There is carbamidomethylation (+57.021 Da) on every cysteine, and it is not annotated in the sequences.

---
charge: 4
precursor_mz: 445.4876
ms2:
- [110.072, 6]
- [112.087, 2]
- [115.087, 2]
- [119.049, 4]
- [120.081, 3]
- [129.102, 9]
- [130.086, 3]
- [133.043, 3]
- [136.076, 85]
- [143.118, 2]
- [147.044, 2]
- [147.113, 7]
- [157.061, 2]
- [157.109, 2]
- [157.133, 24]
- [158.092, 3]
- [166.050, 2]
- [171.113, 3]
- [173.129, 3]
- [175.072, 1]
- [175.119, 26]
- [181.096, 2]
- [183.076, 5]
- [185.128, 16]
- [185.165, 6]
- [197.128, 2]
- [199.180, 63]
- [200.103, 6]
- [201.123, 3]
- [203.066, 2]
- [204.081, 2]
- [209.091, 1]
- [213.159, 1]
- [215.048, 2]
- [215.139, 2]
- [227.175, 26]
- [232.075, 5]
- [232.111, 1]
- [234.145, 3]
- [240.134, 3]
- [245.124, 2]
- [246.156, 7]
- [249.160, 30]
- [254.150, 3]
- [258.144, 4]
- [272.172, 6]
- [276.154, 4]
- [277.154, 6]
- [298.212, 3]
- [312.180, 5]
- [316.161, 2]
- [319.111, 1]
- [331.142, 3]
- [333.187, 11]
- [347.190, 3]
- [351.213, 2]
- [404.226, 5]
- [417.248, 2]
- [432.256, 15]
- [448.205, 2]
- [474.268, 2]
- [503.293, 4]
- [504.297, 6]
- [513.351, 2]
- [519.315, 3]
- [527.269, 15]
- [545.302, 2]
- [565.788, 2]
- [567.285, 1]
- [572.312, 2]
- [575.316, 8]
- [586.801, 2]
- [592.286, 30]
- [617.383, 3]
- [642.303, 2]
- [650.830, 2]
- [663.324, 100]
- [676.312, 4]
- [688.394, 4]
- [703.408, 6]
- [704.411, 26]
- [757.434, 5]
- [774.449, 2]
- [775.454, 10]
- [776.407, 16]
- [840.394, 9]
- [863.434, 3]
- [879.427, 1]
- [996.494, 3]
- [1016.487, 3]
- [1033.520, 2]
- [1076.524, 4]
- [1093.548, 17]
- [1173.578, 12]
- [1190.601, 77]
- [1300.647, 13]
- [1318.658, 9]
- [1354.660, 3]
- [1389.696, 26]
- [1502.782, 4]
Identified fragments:
175.119: y1+
312.180: y2+
527.269: y4+
840.394: y7+
996.494: y8+
1093.548: y9+
1190.601: y10+
1318.658: y11+
1389.696: y12+
1502.782: y13+
277.154: b2+
157.109: y1-H2O+
158.092: y1-NH3+
1076.524: y9-NH3+
1173.578: y10-NH3+
586.801: y10-H2O++
1300.647: y11-H2O+
650.830: y11-H2O++
572.312: b5-NH3+
249.160: a2+
298.212: internal LLA
351.213: internal PPR
567.285: internal PRPTD
110.072: H immonium
112.087: R-NH3 immonium
136.076: Y immonium
ID: YLLAQPPRPTDSQHR
ID confidence: 99%
Modified residues: none
Matched intensity: 40%
Cleavages seen: 10 of 14
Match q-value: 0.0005
Measured neutral mass: 1777.921 Da
Stretches of unproven order: Y1-L2, P9-D11, S12-Q13

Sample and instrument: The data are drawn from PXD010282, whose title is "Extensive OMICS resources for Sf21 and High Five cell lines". Species listed for the study: Spodoptera frugiperda and Trichoplusia ni. The peptides result from digestion with trypsin. Fragment peaks have been charge-reduced to 1+ wherever their charge could be determined.